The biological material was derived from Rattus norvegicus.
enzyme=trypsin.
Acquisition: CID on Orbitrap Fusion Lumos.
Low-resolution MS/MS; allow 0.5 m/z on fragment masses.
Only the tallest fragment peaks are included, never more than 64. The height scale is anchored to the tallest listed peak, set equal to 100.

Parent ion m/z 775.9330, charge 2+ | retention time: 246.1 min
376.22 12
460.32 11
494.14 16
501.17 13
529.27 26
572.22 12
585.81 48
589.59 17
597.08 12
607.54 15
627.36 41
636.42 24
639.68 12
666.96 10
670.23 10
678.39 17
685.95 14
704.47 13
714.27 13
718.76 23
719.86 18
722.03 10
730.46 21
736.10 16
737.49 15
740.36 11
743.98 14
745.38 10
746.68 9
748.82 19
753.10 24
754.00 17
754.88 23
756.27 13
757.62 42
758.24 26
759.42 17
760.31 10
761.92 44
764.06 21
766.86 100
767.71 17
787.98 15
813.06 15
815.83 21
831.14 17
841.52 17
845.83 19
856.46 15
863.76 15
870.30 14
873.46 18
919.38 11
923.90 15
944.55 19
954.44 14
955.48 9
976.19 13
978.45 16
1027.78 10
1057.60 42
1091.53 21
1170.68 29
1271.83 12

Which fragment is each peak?
494.14 = y4 | 607.54 = y5 | 678.39 = y6 | 501.17 = b3 | 873.46 = b7 | 944.55 = b8 | 1057.60 = b9 | 1170.68 = b10 | 1271.83 = b11 | 766.86 = p-H2O^2

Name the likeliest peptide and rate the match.
(tmt)-TAVDSGIALLTNF
Reliability: 0.99
Other possibilities: n/a